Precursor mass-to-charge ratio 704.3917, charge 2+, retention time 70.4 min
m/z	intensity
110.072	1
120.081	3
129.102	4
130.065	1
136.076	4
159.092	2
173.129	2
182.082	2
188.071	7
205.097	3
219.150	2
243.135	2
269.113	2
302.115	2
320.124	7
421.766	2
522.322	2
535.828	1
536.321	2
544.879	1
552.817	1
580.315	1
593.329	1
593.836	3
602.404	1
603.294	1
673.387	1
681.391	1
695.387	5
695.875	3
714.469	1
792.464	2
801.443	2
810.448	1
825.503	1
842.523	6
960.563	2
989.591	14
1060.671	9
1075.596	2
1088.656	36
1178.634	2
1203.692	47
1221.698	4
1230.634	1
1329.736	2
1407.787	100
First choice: KTKRSIQFVDW (confidence 0.99)
Mods: none | Elemental formula: C65H102N18O17 | Theoretical neutral mass: 1406.7670 Da | Matched intensity: 82% | Backbone bonds with an ion: 6 of 10 | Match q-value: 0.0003 | Precursor neutral mass: 1406.769 Da
Annotated peaks:
110.072	1	n/a
120.081	3	imm. F
129.102	4	n/a
130.065	1	n/a
136.076	4	n/a
159.092	2	imm. W
173.129	2	n/a
182.082	2	n/a
188.071	7	n/a
205.097	3	y1
219.150	2	n/a
243.135	2	n/a
269.113	2	n/a
302.115	2	y2-H2O
320.124	7	y2
421.766	2	b7++
522.322	2	n/a
535.828	1	b9-H2O++
536.321	2	b9-NH3++
544.879	1	n/a
552.817	1	n/a
580.315	1	n/a
593.329	1	n/a
593.836	3	b10-NH3++
602.404	1	n/a
603.294	1	n/a
673.387	1	n/a
681.391	1	n/a
695.387	5	parent-H2O++
695.875	3	parent-NH3++
714.469	1	b6
792.464	2	n/a
801.443	2	n/a
810.448	1	n/a
825.503	1	b7-NH3
842.523	6	b7
960.563	2	n/a
989.591	14	b8
1060.671	9	a9
1075.596	2	n/a
1088.656	36	b9
1178.634	2	y9
1203.692	47	b10
1221.698	4	n/a
1230.634	1	n/a
1329.736	2	n/a
1407.787	100	parent

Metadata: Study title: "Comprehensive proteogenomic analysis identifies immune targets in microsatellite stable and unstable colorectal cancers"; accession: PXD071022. Source species: Homo sapiens. Sample details: material: primary tumor tissue (colon); clinical group: colorectal adenocarcinoma; extract: HLA class I peptides (W6/32 immunoprecipitation). Digestion: none; peptides measured without protease treatment. Analysis was carried out on Orbitrap Ascend.